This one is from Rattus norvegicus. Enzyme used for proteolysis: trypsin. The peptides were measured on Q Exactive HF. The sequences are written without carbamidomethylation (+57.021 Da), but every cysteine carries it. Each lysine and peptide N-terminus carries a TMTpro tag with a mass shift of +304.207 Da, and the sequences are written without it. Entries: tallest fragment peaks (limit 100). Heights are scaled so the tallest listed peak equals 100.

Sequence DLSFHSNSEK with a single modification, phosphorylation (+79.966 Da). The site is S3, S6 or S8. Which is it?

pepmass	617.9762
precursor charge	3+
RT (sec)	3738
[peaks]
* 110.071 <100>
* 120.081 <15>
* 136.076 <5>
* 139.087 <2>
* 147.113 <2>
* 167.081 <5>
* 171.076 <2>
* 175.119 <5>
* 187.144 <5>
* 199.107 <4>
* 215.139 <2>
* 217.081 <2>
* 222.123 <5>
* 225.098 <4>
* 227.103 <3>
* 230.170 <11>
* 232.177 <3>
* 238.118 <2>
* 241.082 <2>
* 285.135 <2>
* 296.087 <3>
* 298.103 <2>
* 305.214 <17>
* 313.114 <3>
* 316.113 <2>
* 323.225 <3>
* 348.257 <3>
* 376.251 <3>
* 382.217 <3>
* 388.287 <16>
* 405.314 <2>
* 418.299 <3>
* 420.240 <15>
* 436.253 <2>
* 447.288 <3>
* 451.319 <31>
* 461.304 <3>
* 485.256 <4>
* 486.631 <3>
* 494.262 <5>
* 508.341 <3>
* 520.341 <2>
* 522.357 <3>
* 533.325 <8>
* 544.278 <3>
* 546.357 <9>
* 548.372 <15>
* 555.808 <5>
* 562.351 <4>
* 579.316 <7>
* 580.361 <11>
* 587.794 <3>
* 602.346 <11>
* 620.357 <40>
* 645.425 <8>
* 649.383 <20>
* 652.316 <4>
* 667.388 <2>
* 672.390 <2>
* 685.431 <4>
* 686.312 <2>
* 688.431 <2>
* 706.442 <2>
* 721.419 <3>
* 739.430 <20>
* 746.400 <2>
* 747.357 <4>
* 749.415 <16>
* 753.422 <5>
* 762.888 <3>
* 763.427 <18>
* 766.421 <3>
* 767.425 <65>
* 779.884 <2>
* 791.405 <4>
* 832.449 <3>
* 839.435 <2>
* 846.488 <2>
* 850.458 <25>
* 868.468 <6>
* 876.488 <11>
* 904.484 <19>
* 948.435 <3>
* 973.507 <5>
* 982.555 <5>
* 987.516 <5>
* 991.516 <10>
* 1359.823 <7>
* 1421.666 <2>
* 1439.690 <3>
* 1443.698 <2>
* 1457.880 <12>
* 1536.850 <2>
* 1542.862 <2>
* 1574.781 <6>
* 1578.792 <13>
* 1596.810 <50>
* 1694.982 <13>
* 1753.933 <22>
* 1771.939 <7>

y3 at 747.357 and b6 at 991.516 can be matched with the modification on S8, but not with it on S6. Judged by b3 at 620.357, b4 at 767.425 and b5 at 904.484, the fit is to S8 and not to S3. The position is S8, as in DLSFHSNS[Phospho]EK.

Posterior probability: 0.99
Fragment ions: [(110.071, "imm. H"), (120.081, "imm. F"), (225.098, "internal-HS"), (285.135, "internal-FH"), (305.214, "whole tag"), (382.217, "y4-H3PO4^2"), (420.240, "b1"), (451.319, "y1"), (494.262, "y6-H3PO4^2"), (533.325, "b2"), (544.278, "b7-H2O^2"), (562.351, "y2-H2O"), (580.361, "y2"), (587.794, "b8-H3PO4^2"), (602.346, "b3-H2O"), (620.357, "b3"), (649.383, "y3-H3PO4"), (652.316, "b9-H3PO4^2"), (739.430, "a4"), (747.357, "y3"), (749.415, "b4-H2O"), (763.427, "y4-H3PO4"), (767.425, "b4"), (850.458, "y5-H3PO4"), (876.488, "a5"), (904.484, "b5"), (948.435, "y5"), (973.507, "b6-H2O"), (987.516, "y6-H3PO4"), (991.516, "b6")]